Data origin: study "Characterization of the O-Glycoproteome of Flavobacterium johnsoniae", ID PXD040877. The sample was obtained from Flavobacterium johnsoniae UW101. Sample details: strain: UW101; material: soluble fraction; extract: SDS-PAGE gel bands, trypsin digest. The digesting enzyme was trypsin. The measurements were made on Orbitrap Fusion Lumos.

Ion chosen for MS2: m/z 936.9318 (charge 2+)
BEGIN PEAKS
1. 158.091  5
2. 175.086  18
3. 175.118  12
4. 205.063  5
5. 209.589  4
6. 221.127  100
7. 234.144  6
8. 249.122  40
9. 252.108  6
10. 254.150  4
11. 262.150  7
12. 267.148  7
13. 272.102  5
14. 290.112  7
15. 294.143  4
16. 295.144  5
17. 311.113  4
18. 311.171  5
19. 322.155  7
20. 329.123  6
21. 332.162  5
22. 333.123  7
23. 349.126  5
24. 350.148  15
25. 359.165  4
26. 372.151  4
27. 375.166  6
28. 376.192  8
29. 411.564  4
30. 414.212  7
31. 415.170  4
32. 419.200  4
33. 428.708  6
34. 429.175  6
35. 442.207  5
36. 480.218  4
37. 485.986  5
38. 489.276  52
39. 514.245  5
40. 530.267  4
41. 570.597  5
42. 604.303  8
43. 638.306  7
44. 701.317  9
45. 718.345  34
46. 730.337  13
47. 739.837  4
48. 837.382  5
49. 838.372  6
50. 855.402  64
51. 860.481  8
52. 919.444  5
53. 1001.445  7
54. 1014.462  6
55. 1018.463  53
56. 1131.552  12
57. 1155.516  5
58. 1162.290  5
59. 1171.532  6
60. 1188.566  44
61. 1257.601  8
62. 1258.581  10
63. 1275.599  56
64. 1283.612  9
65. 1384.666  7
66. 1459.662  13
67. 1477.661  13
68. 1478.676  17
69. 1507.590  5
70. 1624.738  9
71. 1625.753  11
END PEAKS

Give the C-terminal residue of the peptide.
Arginine, symbol R.

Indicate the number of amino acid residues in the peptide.
Its length is 15 residues.

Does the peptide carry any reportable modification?
Yes, report oxidation on W4.

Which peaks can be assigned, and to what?
175.12 = y1 +R | 262.15 = y2 +S | 376.19 = y3 +N | 489.28 = y4 +L | 604.30 = y5 +D | 718.35 = y6 +N | 1131.55 = y9 +LYH | 1188.57 = y10 +G | 1275.60 = y11 +S | 638.31 = y11²⁺ | 1477.66 = y12 +W(ox) | 1624.74 = y13 +F | 249.12 = b2 +TF | 855.40 = b7 | 1018.46 = b8 +Y | 1155.52 = b9 +H | 158.09 = y1-NH3 | 359.17 = y3-NH3 | 701.32 = y6-NH3 | 838.37 = y7-NH3 | 419.20 = y7-H2O²⁺ | 1001.45 = y8-NH3 | 1171.53 = y10-NH3 | 1257.60 = y11-H2O | 1258.58 = y11-NH3 | 1459.66 = y12-H2O | 730.34 = y12-H2O²⁺ | 837.38 = b7-H2O | 221.13 = a2 | 252.11 = int HN | 267.15 = int FF-CO | 272.10 = int W(ox)S-H2O | 290.11 = int W(ox)S | 295.14 = int FF | 322.16 = int FW(ox)-CO | 350.15 = int FW(ox) | 414.21 = int LYH | 415.17 = int YHN | 480.22 = int HNDL | 1478.68 = y12 iso1 | 1625.75 = y13 iso1

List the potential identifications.
TFFW(ox)SGLYHNDLNSR
Reliability: probable, 90%

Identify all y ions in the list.
y1, y2, y3, y4, y5, y6, y9, y10, y11, y12 and y13.